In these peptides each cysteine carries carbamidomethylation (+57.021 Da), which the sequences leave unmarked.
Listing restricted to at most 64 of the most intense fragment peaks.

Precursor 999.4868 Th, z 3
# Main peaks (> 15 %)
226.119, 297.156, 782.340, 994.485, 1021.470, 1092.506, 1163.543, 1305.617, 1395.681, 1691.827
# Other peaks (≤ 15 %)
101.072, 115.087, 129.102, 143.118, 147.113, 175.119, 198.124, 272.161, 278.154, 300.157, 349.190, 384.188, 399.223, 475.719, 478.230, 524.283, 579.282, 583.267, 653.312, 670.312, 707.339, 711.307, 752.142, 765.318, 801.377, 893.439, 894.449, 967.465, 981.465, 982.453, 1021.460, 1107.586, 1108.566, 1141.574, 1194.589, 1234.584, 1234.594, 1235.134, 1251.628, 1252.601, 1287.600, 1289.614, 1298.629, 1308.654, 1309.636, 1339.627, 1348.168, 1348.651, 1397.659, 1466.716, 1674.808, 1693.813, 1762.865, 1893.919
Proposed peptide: AGPGGNEQAPAAAAAAPQASGGSITSVQTEAMK
Confidence: 99%
Formula: C123H202N38O47S
Theoretical neutral mass: 2995.4305 Da
Species: Gallus gallus
Peak identities:
ion	m/z
y17	1691.827
b16	1305.617
b13	1092.506
y9	994.485
b14	1163.543
y14	1395.681
b12	1021.470
internal QAP	297.156
b3	226.119
b9	782.340
y12-NH3	1234.594
y15	1466.716
y13	1308.654
y17-NH3	1674.808
y18	1762.865
y1-H2O	129.102
internal PQAS	384.188
b15	1234.584
y12	1251.628
y8 M+1	894.449
y8	893.439
y1	147.113
y6	707.339
a2	101.072
b16-H2O	1287.600
y5	579.282
b8	711.307
y29-H2O²⁺	1348.651
b9-NH3	765.318
a3	198.124
y11	1194.589
y2	278.154
y3	349.190
y4	478.230

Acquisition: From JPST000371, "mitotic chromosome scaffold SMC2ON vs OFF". Organism of origin: Gallus gallus. Digestion: trypsin. MS used: LTQ Orbitrap Velos.